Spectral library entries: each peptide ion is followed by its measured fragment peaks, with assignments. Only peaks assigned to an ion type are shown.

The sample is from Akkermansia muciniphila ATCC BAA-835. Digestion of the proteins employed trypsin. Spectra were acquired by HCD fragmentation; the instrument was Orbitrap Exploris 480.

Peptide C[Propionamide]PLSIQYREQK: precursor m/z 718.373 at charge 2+
[
(129.102 | 28) <y1-H2O>
(147.059 | 20) <a1>
(147.113 | 9) <y1>
(183.149 | 7) <PL-CO internal>
(211.144 | 4) <PL internal>
(244.111 | 13) <a2>
(258.143 | 7) <y2-NH3>
(272.106 | 13) <b2>
(275.171 | 6) <y2>
(298.176 | 5) <PLS internal>
(367.180 | 4) <b3-H2O>
(385.190 | 71) <b3>
(454.212 | 12) <b4-H2O>
(472.223 | 16) <b4>
(526.277 | 8) <y8++>
(557.309 | 4) <a5>
(560.315 | 11) <y4>
(567.296 | 10) <b5-H2O>
(582.821 | 12) <y9++>
(585.306 | 4) <b5>
(622.340 | 6) <y10-H2O++>
(631.348 | 55) <y10++>
(645.322 | 6) <b10++>
(709.365 | 18) <parent-H2O++>
(709.859 | 56) <parent-NH3++>
(723.376 | 30) <y5>
(833.417 | 6) <y6-H2O>
(834.414 | 7) <y6-NH3>
(851.436 | 53) <y6>
(947.492 | 5) <y7-NH3>
(964.520 | 44) <y7>
(1033.537 | 7) <y8-H2O>
(1034.533 | 9) <y8-NH3>
(1051.553 | 100) <y8>
(1133.579 | 4) <a9>
(1161.566 | 8) <b9>
(1164.636 | 42) <y9>
(1261.686 | 14) <y10>
]
Probability: 90%

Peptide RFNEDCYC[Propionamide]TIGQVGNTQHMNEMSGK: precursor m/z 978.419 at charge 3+
[
(101.071 | 11) <Imm-Q>
(129.102 | 16) <y1-H2O>
(136.076 | 26) <Imm-Y>
(147.112 | 15) <y1>
(186.087 | 15) <GQ internal>
(204.134 | 41) <y2>
(291.166 | 55) <y3>
(422.206 | 34) <y4>
(467.199 | 24) <y8++>
(551.248 | 16) <y5>
(581.753 | 13) <y10++>
(602.230 | 11) <b9++>
(638.776 | 16) <y11++>
(649.768 | 30) <b10-H2O++>
(658.774 | 12) <b10++>
(662.289 | 34) <b5>
(665.290 | 39) <y6>
(667.285 | 41) <y12++>
(687.285 | 11) <b11++>
(716.817 | 36) <y13++>
(765.297 | 38) <b6>
(772.327 | 12) <y14-NH3++>
(796.333 | 45) <y7>
(800.845 | 27) <b13++>
(809.359 | 37) <y15++>
(865.899 | 11) <y16++>
(928.364 | 64) <b7>
(933.391 | 47) <y8>
(972.421 | 22) <parent-H2O+++>
(972.749 | 97) <parent-NH3+++>
(1044.422 | 12) <y9-NH3>
(1061.450 | 18) <y9>
(1069.460 | 20) <b18++>
(1102.406 | 42) <b8>
(1162.495 | 22) <y10>
(1185.443 | 41) <b9-H2O>
(1192.006 | 11) <b20++>
(1203.455 | 86) <b9>
(1256.522 | 29) <b21++>
(1276.543 | 14) <y11>
(1288.540 | 17) <a10>
(1316.537 | 60) <b10>
(1333.562 | 100) <y12>
(1365.562 | 10) <b23++>
(1373.566 | 28) <b11>
(1432.626 | 33) <y13>
(1501.613 | 29) <b12>
(1600.685 | 24) <b13>
(1617.714 | 27) <y15>
]
Probability: 90%